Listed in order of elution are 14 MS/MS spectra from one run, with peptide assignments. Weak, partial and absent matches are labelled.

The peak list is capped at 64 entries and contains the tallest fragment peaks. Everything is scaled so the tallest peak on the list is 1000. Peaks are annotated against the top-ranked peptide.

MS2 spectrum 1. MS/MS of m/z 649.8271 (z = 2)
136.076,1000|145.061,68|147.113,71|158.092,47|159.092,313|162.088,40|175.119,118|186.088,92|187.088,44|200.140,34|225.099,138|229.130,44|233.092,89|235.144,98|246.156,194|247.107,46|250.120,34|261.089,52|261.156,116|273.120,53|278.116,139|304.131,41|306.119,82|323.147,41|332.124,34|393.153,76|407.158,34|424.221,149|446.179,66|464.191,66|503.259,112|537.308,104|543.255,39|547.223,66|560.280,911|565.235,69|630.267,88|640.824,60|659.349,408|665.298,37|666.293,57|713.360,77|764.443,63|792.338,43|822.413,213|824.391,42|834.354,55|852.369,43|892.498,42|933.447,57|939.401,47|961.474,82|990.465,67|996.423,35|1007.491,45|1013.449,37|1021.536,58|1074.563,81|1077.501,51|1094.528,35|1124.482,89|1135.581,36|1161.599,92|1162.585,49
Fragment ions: y1 = 147.113, y2 = 261.156, y3 = 424.221, y4 = 537.308, y6 = 764.443, y7 = 892.498, y8 = 1021.536, y9 = 1135.581, b2 = 278.116, b3 = 407.158, b2-17 = 261.089, a2 = 250.120, precursor-18^2 = 640.824, imm(Y) = 136.076
Peptide: YNEQNIIYNK
Conf.: probable, 95%
Alternative assignments: none found
PTMs: none
Order not fixed by the main ion series: N5-I6

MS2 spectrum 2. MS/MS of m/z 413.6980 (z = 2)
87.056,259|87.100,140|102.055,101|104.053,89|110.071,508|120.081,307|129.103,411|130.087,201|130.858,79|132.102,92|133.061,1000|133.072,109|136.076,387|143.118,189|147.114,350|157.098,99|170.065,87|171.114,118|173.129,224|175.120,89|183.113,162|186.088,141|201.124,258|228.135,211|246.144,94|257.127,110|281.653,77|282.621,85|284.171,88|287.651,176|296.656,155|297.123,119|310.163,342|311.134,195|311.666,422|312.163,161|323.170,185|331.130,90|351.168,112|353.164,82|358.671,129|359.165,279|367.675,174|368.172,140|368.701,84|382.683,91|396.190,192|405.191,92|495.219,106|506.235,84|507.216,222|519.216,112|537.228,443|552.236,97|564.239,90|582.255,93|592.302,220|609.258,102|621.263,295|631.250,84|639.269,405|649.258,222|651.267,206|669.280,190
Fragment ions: none
Peptide: unassigned

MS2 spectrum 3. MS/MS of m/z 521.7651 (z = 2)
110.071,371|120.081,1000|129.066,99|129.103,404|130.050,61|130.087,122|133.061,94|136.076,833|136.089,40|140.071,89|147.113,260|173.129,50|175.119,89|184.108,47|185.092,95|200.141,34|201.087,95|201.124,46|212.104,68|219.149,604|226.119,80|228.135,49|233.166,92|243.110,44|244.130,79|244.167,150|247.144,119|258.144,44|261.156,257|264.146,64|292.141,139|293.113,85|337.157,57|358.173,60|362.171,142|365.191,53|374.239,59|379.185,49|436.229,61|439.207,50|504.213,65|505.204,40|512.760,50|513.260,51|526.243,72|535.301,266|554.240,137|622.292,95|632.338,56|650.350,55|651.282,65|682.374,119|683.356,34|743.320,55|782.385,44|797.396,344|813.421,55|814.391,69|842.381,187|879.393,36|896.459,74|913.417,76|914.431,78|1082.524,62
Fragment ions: y1 = 147.113, y2 = 261.156, y3 = 374.239, y5 = 650.350, y6 = 813.421, b6 = 782.385, y1-18 = 129.103, y1-17 = 130.087, y2-17 = 244.130, y5-18 = 632.338, y7-18 = 896.459, b2-18 = 212.104, b4-18 = 504.213, b5-18 = 651.282, b7-17 = 879.393, precursor-18^2 = 512.760, precursor-17^2 = 513.260, imm(F) = 120.081, imm(Y) = 136.076
Peptide: QTYEFINK
Conf.: probable, 90%
Alternative assignments: none found
PTMs: none
Order not fixed by the main ion series: Q1-T2, E4-F5

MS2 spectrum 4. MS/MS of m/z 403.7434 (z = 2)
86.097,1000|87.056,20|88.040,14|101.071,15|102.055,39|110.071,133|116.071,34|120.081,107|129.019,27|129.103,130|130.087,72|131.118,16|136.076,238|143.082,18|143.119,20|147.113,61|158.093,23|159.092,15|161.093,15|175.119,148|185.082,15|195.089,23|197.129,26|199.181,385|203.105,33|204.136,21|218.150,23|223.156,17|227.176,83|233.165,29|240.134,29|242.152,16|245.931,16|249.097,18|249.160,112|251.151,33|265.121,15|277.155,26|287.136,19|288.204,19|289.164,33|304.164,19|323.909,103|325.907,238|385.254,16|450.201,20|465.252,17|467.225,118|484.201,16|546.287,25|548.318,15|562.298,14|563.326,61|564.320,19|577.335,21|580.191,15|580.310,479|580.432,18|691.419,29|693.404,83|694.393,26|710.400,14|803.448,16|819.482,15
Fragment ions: y1 = 147.113, y2 = 218.150, y5 = 580.310, b2 = 227.176, y1-18 = 129.103, y1-17 = 130.087, y5-18 = 562.298, a2 = 199.181, imm(L/I) = 86.097, imm(N) = 87.056, imm(F) = 120.081
Peptide: LLNTFAK
Conf.: unlikely, 25%
Alternative assignments: none found

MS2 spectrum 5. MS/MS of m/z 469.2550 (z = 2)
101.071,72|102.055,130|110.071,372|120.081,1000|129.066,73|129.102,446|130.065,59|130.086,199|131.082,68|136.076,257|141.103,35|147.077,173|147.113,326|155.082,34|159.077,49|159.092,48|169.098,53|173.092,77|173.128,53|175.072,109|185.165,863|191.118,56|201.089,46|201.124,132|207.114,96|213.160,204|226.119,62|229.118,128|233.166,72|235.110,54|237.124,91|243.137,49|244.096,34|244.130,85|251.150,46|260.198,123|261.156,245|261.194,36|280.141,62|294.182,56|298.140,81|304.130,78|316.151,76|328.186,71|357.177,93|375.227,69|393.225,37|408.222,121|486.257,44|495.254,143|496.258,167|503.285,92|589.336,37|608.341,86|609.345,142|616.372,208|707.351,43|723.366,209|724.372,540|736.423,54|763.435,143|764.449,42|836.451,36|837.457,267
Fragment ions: y1 = 147.113, y2 = 261.156, y3 = 408.222, y4 = 495.254, y5 = 608.341, y6 = 723.366, y7 = 836.451, y1-18 = 129.102, y1-17 = 130.086, y2-17 = 244.130, int(DIS-18) = 298.140, int(DIS) = 316.151, imm(F) = 120.081
Peptide: TIDISFNK
Conf.: confident, 99%
Alternative assignments: none found
PTMs: none
Order not fixed by the main ion series: none

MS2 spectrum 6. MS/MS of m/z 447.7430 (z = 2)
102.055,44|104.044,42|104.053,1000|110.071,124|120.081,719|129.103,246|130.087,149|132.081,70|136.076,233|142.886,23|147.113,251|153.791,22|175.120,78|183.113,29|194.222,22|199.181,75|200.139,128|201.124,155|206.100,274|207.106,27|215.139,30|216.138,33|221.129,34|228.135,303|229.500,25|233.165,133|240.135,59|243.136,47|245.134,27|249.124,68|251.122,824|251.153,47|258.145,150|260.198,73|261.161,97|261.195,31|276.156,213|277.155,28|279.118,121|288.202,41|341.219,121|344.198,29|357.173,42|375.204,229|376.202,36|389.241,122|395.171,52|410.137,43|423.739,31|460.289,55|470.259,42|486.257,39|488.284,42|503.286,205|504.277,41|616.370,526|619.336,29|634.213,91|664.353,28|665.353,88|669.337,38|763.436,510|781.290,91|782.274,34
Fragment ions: y1 = 147.113, y2 = 276.156, y3 = 389.241, y4 = 503.286, y5 = 616.370, y6 = 763.436, b2 = 279.118, b5 = 619.336, y1-18 = 129.103, y1-17 = 130.087, y2-18 = 258.145, y4-17 = 486.257, y4-18^2 = 243.136, a2 = 251.122, int(LN-28) = 200.139, int(LN) = 228.135, int(FL-28) = 233.165, int(FL) = 261.161, int(LNI) = 341.219, int(FLN) = 375.204, imm(E) = 102.055, imm(M) = 104.053, imm(F) = 120.081
Peptide: MFLNIEK
Conf.: probable, 95%
Alternative assignments: none found
PTMs: none
Order not fixed by the main ion series: none

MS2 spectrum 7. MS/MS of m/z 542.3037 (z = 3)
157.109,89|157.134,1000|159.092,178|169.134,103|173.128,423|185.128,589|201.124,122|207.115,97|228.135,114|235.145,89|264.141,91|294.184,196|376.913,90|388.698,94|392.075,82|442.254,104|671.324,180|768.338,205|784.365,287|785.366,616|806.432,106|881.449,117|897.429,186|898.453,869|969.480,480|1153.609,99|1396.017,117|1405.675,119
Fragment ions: none
Peptide: no reliable match

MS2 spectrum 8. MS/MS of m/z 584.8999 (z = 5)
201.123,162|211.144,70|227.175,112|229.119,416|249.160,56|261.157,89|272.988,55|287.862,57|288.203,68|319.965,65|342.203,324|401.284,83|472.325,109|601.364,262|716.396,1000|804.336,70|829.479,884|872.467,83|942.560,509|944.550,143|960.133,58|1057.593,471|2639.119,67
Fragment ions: none
Peptide: unidentified

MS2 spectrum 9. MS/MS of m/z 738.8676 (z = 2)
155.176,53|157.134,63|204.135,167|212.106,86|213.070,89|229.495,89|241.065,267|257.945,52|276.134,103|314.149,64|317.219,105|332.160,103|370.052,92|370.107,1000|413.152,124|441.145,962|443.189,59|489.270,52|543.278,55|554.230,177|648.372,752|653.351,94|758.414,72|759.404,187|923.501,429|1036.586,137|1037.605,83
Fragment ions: none
Peptide: unidentified

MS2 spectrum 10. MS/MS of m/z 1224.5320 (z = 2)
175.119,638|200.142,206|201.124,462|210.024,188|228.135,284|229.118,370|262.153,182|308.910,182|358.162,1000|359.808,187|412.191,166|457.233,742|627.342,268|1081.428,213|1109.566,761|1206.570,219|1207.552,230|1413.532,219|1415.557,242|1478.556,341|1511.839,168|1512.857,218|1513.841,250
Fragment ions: none
Peptide: no confident match

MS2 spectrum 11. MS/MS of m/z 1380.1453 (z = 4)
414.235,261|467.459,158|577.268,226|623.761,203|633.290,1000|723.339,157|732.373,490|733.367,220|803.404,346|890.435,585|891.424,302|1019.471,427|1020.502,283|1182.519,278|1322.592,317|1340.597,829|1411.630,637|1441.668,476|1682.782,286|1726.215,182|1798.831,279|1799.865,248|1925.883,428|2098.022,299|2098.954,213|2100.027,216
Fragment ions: none
Peptide: no confident match

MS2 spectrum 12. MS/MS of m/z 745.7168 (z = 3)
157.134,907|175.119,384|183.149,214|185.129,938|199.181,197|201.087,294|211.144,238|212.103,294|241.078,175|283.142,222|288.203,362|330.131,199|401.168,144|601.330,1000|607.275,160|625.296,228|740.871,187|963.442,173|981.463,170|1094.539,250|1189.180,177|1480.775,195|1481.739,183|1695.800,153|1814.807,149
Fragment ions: none
Peptide: no peptide assigned

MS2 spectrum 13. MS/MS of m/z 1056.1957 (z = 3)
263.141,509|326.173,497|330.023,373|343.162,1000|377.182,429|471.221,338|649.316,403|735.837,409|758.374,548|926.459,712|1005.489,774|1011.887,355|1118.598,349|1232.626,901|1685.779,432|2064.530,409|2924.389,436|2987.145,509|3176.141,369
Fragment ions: y5 = 649.316, y8 = 1005.489, y9 = 1118.598, y10 = 1232.626, b3 = 343.162, b8 = 926.459, y14-17 = 1685.779, int(PLD) = 326.173, int(INEN) = 471.221
Peptide: NDIINENINPLDVQNDININEIIEEMK
Conf.: possible, 60%
Alternative assignments: none found

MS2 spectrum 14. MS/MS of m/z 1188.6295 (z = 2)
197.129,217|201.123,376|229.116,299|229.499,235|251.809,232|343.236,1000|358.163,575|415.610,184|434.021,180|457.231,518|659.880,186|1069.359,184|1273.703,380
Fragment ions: y3 = 343.236, b2 = 229.116, b3 = 358.163, b4 = 457.231, a2 = 201.123, int(VP) = 197.129
Peptide: DIEVLEGM[Oxidation]SLFAELSGNLVPVK
Conf.: possible, 60%
Alternative assignments: none found

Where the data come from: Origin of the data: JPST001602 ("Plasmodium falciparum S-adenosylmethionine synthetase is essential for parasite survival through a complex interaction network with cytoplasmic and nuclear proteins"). The study characterises S-adenosylmethionine synthetase (PfSAMS) of Plasmodium falciparum with a conditional knockdown and proximity-dependent biotin identification (BioID). Parasite lines expressing PfSAMS fused to GFP-BirA were biotin-labelled, and biotinylated proteins from schizonts or gametocytes were enriched on streptavidin and compared with controls to define the PfSAMS interaction network. The peptides result from digestion with trypsin. Peptides were fragmented with HCD.